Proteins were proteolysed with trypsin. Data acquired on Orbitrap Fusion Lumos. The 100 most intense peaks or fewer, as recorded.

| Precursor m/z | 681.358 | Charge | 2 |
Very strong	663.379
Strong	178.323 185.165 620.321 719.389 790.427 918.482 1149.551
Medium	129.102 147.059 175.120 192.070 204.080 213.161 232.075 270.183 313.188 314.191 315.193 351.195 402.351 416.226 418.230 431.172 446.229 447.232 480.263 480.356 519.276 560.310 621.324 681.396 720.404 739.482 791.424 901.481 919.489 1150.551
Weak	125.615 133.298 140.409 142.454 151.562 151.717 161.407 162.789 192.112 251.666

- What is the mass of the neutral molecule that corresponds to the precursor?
  Using (m/z − 1.00728) × 2, the mass is 1360.701 Da.

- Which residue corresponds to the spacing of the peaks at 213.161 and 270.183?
  The residue mass of glycine (G) is 57.021, which matches the gap of 57.022.

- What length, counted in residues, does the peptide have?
  Number of residues: 12.

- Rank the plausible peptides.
  VLGC[Propionamide]QAVTC[Propionamide]VAR 99%

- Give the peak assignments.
  175.12: y1; 519.28: y4; 620.32: y5; 719.39: y6; 790.43: y7; 918.48: y8; 1149.55: y10; 213.16: b2; 270.18: b3; 351.20: y6-H2O^2; 185.17: a2; 204.08: int. GC[Propionamide]-CO; 232.08: int. GC[Propionamide]; 431.17: int. GC[Propionamide]QA; 621.32: y5 isotope; 791.42: y7 isotope; 919.49: y8 isotope; 1150.55: y10 isotope

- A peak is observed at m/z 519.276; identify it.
  That peak, m/z 519.276, is y4: the last 4 residues (CVAR), charge 1+.